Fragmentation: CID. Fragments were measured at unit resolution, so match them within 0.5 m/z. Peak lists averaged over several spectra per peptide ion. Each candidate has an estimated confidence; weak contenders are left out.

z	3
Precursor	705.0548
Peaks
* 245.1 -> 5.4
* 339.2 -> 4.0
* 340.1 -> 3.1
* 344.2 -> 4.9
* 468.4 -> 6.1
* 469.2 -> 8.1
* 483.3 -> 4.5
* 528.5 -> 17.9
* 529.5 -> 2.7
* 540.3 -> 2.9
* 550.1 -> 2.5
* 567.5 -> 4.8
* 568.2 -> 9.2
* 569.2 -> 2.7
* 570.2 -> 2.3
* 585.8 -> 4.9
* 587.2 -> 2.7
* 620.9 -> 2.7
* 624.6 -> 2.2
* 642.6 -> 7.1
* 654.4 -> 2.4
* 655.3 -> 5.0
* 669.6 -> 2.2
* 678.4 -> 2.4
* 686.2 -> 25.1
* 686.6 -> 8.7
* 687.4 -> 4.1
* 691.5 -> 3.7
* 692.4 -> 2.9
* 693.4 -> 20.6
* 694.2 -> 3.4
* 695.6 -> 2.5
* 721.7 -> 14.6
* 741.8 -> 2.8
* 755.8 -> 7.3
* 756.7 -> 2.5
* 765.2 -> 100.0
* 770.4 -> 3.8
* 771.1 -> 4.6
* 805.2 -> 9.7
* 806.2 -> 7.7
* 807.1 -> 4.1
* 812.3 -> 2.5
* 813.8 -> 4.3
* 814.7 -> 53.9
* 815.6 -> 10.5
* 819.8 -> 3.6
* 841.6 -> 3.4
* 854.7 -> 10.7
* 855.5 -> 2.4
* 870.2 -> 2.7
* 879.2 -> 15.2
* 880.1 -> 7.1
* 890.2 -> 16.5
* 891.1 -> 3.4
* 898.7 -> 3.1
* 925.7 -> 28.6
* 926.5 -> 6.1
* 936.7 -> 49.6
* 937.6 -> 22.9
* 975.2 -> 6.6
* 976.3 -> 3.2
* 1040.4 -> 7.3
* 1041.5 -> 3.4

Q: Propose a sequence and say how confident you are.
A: QLDEVSASIDALREVVAAVK
Confidence: firm
Next best: nothing close

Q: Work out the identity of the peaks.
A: b3-H2O = 339.2; b4-NH3 or y5-H2O = 469.2; y10++ = 528.5; b5-NH3 or y6-H2O = 568.2; y11++ = 585.8; y12++ = 642.6; b6-NH3 = 655.3; y13++ = 686.2; y14++ = 721.7; y15++ = 765.2; b15-H2O++ = 805.2; y16++ = 814.7; b16-H2O++ or y8-NH3 = 854.7; y17++ = 879.2; b17-H2O++ = 890.2; b18-H2O++ = 925.7; y18++ = 936.7

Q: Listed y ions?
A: y10, y11, y12, y13, y14, y15, y16, y17 and y18.

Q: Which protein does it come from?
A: 2-Hydroxyacid oxidase 2 (Hao2, Q07523), residues 252 to 271.